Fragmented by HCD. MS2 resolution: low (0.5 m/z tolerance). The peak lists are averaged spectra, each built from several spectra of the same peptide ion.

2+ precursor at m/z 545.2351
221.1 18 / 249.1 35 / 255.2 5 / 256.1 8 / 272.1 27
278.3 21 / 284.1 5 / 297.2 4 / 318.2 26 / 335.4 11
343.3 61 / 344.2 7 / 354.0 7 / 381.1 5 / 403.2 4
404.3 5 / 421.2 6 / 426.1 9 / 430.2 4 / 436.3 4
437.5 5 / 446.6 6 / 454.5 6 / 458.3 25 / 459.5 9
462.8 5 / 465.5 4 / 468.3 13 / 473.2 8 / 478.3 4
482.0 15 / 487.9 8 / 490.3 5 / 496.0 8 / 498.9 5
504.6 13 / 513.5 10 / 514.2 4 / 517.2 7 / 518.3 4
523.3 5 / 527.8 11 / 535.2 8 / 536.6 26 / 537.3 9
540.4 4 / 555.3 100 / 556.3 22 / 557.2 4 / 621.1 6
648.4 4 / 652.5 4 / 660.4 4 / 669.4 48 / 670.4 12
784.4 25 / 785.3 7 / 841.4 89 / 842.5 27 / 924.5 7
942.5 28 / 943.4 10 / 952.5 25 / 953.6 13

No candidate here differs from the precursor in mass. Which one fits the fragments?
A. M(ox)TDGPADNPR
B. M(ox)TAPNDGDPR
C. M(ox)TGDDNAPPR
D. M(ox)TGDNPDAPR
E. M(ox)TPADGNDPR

M(ox)TGDNPDAPR (D). The counts of b and y ions that match are 8 for A, 5 for B, 9 for C, 13 for D and 5 for E.

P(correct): 99%
Peak annotations: y2 at 272.1, y3 at 343.3, y4 at 458.3, y5 at 555.3, y6 at 669.4, y6++ at 335.4, y7 at 784.4, y8 at 841.4, y9 at 942.5, b2 at 249.1, b5 at 535.2, y2-NH3 at 255.2, y9-H2O at 924.5, b4-H2O at 403.2, b5-H2O at 517.2, a2 at 221.1, a3 or y5++ at 278.3, precursor-H2O++ at 536.6, y5 iso1 at 556.3, y6 iso1 at 670.4, y7 iso1 at 785.3, y8 iso1 at 842.5, y9 iso1 at 943.4